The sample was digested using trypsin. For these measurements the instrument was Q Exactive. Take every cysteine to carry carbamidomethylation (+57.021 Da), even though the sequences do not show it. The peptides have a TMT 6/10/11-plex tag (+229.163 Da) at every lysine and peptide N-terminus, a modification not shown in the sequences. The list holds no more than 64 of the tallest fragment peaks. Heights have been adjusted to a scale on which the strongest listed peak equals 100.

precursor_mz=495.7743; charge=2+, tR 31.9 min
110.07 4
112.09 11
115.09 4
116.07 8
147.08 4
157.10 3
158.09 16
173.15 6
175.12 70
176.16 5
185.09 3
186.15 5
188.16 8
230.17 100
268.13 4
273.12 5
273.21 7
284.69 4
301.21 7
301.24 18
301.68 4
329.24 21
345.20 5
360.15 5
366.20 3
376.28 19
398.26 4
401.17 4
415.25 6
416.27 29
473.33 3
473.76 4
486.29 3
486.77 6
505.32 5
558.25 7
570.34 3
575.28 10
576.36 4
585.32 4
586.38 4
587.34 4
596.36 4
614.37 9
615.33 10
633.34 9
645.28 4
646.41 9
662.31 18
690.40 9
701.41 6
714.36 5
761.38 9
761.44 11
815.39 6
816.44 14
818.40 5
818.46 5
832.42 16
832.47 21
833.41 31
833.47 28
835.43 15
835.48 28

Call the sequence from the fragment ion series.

The 2+ precursor at m/z 495.7743 corresponds to a neutral mass of 989.534 Da.

y series, read from the C-terminus, starting from water plus a proton (19.018):
y1 175.12: +156.10 = R
y? 575.28: +400.16 = residues not identified by this step
y? 662.31: +87.03 = S
Final y -> MH+: 328.23 = V with the terminal +229.16

b series, read from the N-terminus, starting from a proton (1.007):
b1 329.24: +328.23 = V with the terminal +229.16
b2 416.27: +87.03 = S
b4 614.37: +198.10 = a mass that would fit P + T
b5 701.41: +87.04 = S
b6 816.44: +115.03 = D
Final b -> MH+ less water: 156.09 = R

Result: VS{198.10}SDR, incomplete where a mass is shown.

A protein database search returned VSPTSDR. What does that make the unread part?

198.10 = PT (calculated 198.100)
Peptide mass: 989.534 Da (calculated).

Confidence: 0.95
What each peak is:
175.12	y1+
575.28	y5+
662.31	y6+
329.24	b1+
416.27	b2+
614.37	b4+
701.41	b5+
816.44	b6+
158.09	y1-NH3+
273.12	y2-NH3+
360.15	y3-NH3+
558.25	y5-NH3+
645.28	y6-NH3+
398.26	b2-H2O+
596.36	b4-H2O+
301.24	a1+
586.38	a4+
486.77	p-H2O++
401.17	internal PTSD
112.09	imm(R-NH3)
230.17	whole tag